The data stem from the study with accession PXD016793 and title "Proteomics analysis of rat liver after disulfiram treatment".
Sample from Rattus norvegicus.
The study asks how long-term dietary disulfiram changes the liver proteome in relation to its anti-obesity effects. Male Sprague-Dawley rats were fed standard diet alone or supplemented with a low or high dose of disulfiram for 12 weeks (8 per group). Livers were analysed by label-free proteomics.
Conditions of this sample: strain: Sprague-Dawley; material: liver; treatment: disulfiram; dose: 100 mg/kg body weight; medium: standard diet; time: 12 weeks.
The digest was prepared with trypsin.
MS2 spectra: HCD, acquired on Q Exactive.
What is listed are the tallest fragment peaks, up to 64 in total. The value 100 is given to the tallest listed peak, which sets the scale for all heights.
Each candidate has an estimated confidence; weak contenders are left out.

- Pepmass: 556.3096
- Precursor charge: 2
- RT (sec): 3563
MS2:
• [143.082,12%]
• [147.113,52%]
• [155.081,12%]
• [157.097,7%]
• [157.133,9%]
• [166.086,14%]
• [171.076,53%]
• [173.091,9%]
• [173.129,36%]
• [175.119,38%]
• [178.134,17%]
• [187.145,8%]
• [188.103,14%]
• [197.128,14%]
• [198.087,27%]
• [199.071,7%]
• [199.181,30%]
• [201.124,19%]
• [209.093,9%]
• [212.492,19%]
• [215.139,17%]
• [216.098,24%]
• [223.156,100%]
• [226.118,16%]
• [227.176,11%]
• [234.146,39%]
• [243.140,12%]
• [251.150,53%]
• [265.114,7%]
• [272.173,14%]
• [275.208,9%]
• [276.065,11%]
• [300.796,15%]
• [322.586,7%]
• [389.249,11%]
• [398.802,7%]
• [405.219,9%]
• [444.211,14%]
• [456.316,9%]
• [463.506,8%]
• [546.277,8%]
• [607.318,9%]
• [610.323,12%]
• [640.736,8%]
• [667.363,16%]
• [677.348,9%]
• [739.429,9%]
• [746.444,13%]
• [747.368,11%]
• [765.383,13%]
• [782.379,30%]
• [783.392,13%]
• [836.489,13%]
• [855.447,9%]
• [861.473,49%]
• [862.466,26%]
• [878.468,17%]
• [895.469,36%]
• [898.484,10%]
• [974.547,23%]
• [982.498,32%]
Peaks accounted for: 147.113 = y(1), 234.146 = y(2), 746.444 = y(8), 861.473 = y(9), 974.547 = y(10), 251.150 = b(2), 607.318 = b(6), 765.383 = b(8), 878.468 = b(9), 747.368 = b(8)-H2O, 223.156 = a(2)
Suggested sequence: HIDGLAGTLSK, 99%
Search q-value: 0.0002